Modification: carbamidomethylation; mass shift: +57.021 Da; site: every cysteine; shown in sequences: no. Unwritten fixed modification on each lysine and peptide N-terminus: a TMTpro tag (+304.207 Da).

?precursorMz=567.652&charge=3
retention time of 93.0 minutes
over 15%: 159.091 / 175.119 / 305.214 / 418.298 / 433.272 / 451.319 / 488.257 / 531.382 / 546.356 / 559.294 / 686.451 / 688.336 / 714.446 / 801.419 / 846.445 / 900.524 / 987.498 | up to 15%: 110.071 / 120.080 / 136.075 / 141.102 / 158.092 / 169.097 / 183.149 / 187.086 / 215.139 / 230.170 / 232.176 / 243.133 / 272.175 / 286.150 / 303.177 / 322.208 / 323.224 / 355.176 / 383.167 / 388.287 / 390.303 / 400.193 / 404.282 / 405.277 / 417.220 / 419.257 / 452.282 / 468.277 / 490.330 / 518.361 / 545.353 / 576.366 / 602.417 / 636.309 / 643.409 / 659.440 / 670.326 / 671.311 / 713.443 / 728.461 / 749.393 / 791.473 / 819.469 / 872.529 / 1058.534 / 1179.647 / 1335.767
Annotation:
- b2, 546.356
- b4, 714.446
- y6, 688.336
- imm W, 159.091
- b1, 433.272
- y5, 559.294
- y7, 801.419
- b5, 900.524
- intact tag, 305.214
- y4, 488.257
- a4, 686.451
- y1, 175.119
- y8, 987.498
- a5, 872.529
- y3, 417.220
- y6-H2O, 670.326
- y9, 1058.534
- a2, 518.361
- a1, 405.277
- int. PAW, 355.176
- y2-NH3, 286.150
- y3-NH3, 400.193
- int. IE-CO, 215.139
- int. IE, 243.133
- y2, 303.177
- int. PA, 169.097
- b3, 643.409
- y1-NH3, 158.092
- int. PA-CO, 141.102
- y6-NH3, 671.311
Candidates:
1. QLPAWIEAANQR (0.99)
Chemical formula: C70[13C]7H122N20[15N]2O21; Explained intensity: 71%; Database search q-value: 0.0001; Neutral mass: 1699.934 Da

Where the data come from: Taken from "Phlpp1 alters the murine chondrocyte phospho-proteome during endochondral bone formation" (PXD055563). The sample derives from Mus musculus. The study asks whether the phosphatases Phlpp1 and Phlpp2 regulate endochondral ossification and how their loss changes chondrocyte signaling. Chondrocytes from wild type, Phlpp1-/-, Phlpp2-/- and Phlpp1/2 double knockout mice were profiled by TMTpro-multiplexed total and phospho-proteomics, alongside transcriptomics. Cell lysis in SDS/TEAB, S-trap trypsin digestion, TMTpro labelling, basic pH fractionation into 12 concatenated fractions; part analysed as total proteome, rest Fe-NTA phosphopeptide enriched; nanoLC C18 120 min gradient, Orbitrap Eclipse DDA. The proteins underwent trypsin digestion.